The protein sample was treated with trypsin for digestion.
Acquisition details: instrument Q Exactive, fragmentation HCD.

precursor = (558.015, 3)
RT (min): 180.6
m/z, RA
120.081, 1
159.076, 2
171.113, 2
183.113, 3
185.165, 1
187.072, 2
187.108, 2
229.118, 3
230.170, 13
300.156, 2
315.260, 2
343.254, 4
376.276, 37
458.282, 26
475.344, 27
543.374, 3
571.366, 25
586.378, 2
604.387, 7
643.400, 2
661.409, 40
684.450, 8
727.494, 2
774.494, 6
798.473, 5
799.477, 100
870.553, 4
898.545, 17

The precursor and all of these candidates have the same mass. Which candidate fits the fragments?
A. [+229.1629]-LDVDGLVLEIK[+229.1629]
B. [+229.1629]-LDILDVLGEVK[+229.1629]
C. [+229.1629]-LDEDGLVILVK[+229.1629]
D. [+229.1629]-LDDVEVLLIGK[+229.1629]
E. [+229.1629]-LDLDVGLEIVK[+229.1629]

The peptide is [+229.1629]-LDILDVLGEVK[+229.1629] (B). Matching b and y ions: 3 for A, 11 for B, 4 for C, 3 for D and 5 for E.

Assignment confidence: firm, 99%
Fragment annotation: 799.477 -> b5, 661.409 -> y4, 376.276 -> y1, 475.344 -> y2, 458.282 -> b2, 571.366 -> b3, 898.545 -> b6, 230.170 -> whole tag, 684.450 -> b4, 604.387 -> y3, 774.494 -> y5, 343.254 -> b1, 870.553 -> a6, 229.118 -> int(DI), 543.374 -> a3, 187.072 -> int(GE), 171.113 -> int(LG), 159.076 -> int(GE-CO), 300.156 -> int(LGE), 643.400 -> y4-H2O, 315.260 -> a1, 586.378 -> y3-H2O